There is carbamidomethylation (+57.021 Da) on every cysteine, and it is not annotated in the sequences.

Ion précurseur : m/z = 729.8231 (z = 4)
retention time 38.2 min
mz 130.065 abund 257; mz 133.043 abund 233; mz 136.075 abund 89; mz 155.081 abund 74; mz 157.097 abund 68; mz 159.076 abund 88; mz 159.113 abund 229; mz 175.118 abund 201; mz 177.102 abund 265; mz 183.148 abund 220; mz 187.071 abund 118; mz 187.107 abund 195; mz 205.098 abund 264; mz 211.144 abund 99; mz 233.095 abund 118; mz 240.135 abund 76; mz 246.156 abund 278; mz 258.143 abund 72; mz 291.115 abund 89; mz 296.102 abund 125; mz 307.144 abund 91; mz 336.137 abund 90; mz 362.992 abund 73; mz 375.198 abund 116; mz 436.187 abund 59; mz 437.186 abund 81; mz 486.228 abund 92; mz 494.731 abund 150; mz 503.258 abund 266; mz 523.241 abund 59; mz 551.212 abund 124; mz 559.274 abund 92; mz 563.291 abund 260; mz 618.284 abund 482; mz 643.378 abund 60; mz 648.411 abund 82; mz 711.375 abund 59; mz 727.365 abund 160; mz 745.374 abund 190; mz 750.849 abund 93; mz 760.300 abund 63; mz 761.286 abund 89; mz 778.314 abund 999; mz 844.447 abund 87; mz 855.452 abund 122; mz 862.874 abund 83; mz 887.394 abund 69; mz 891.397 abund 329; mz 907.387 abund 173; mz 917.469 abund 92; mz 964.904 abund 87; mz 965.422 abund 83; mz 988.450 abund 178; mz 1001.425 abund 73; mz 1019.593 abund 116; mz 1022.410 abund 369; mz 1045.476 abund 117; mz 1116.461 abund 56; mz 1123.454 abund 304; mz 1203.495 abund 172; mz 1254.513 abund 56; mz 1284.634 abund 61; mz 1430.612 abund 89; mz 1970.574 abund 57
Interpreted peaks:
m/z 175.118: y1 +R
m/z 246.156: y2 +A
m/z 375.198: y3 +E
m/z 503.258: y4 +Q
m/z 618.284: y5 +D
m/z 778.314: y6 +C
m/z 891.397: y7 +L
m/z 988.450: y8 +P
m/z 494.731: y8^2
m/z 1045.476: y9 +G
m/z 523.241: y9^2
m/z 187.107: b2 +SV
m/z 559.274: b5 +EKD
m/z 745.374: b7 +SV
m/z 844.447: b8 +V
m/z 1430.612: b12
m/z 964.904: b17^2
m/z 486.228: y4-NH3
m/z 760.300: y6-H2O
m/z 761.286: y6-NH3
m/z 727.365: b7-H2O
m/z 159.113: a2
m/z 155.081: int PG
m/z 159.076: int TG
m/z 183.148: int PL-CO
m/z 211.144: int PL
m/z 240.135: int EK-H2O
m/z 258.143: int EK
m/z 133.043: imm. C(cam)
Assignment: SVEKDSVVCECHPGWTGPLCDQEAR
Assignment confidence: 0.99
Other candidates: -
Mods: only the fixed ones
Chemical formula: C120H186N36O43S3
Precursor error: -0.1 ppm
Species: Mus musculus
Precursor neutral mass: 2915.263 Da

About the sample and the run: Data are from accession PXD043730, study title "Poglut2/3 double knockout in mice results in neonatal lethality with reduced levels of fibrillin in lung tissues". Sample organism: Mus musculus. Protease for the digest: trypsin. Fragmentation: HCD; instrument: Q Exactive.